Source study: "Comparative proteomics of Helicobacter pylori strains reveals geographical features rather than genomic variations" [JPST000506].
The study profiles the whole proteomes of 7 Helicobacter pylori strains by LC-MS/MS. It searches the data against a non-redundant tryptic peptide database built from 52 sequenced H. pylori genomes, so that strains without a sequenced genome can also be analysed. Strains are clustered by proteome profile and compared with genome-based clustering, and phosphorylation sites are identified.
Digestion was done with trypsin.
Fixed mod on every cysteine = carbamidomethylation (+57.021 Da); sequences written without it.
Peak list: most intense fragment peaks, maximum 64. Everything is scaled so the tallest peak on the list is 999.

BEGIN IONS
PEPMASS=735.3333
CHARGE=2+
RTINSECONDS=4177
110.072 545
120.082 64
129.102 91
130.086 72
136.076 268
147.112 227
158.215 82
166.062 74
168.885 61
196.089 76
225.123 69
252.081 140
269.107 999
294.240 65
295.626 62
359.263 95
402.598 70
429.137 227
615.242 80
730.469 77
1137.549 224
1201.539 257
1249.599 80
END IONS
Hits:
1. MHCSVM(+15.99)AYDVIK [0.90]
Mods: oxidation on M6
Formula: C62H100N16O19S3
Calculated mass: 1468.6513 Da
Error: +0.5 ppm
Bonds covered: 5 of 11
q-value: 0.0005
Measured neutral mass: 1468.652 Da
Residues whose order the peaks leave open: M1-H2, S4-V5, M6-D9, V10-I11
Marked peaks: 110.07 H immonium; 129.10 y1-H2O; 130.09 y1-NH3; 136.08 Y immonium; 147.11 y1; 269.11 b2; 359.26 y3; 429.14 b3; 615.24 b5; 1201.54 y10